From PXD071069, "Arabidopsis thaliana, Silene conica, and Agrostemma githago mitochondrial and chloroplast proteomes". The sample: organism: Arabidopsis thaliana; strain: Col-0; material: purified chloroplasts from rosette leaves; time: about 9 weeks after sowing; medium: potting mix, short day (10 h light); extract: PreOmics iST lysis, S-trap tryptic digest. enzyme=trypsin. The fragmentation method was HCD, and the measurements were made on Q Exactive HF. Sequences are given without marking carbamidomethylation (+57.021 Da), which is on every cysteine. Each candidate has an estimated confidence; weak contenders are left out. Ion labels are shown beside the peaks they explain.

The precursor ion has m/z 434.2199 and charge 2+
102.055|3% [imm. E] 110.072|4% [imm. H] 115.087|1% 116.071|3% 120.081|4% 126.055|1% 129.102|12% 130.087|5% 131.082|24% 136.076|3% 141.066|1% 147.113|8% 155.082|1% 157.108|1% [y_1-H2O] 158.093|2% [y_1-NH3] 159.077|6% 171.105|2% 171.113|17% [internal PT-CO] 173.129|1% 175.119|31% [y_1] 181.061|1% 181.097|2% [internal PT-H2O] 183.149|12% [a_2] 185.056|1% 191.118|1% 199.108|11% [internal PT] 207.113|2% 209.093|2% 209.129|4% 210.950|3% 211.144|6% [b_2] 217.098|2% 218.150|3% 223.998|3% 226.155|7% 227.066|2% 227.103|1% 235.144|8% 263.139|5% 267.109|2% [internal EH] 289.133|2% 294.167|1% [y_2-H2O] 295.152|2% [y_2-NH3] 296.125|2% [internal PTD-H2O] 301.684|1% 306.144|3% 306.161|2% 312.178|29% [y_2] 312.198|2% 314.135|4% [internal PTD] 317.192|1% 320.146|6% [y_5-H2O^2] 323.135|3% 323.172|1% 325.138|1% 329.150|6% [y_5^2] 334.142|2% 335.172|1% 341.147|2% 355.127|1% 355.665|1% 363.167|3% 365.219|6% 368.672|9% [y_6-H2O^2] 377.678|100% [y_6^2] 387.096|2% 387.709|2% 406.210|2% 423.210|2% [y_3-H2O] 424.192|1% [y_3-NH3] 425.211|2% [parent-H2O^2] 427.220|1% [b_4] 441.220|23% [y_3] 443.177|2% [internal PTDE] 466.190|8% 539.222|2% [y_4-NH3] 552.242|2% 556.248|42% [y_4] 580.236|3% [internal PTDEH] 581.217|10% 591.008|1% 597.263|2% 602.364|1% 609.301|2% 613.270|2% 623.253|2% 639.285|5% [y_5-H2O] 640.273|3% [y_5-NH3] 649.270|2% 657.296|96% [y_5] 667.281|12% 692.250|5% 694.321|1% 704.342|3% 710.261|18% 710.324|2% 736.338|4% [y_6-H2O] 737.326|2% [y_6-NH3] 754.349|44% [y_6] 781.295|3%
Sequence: LPTDEHR (prob. 0.99)
Modifications: none | Chemical formula: C36H58N12O13 | Precursor error: +0.7 ppm | Matched intensity: 67% | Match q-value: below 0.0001 | Order taken from the database: none